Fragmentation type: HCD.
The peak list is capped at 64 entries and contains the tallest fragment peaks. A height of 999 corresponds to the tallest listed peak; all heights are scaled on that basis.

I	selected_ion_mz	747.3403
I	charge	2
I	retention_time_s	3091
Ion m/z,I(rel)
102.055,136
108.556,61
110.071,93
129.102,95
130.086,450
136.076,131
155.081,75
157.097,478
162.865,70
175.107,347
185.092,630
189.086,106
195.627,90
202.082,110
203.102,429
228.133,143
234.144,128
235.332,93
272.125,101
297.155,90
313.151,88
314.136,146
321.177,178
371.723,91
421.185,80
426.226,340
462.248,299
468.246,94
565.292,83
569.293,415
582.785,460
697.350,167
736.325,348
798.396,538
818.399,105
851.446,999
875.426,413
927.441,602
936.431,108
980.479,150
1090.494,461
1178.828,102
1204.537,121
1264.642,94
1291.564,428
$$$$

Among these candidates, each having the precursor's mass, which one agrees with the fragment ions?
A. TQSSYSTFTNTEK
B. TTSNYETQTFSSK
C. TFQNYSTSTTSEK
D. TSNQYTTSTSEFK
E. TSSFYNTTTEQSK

Answer: B

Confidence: high, 99%
Fragment annotation:
- 102.055: imm. E
- 129.102: y1-H2O
- 130.086: y1-NH3
- 136.076: imm. Y
- 175.107: a2
- 185.092: b2-H2O
- 189.086: int TS
- 202.082: int SN
- 203.102: b2
- 234.144: y2
- 272.125: b3-H2O
- 321.177: y3
- 468.246: y4
- 569.293: y5
- 697.350: y6
- 798.396: y7
- 927.441: y8
- 1090.494: y9
- 1204.537: y10
- 1291.564: y11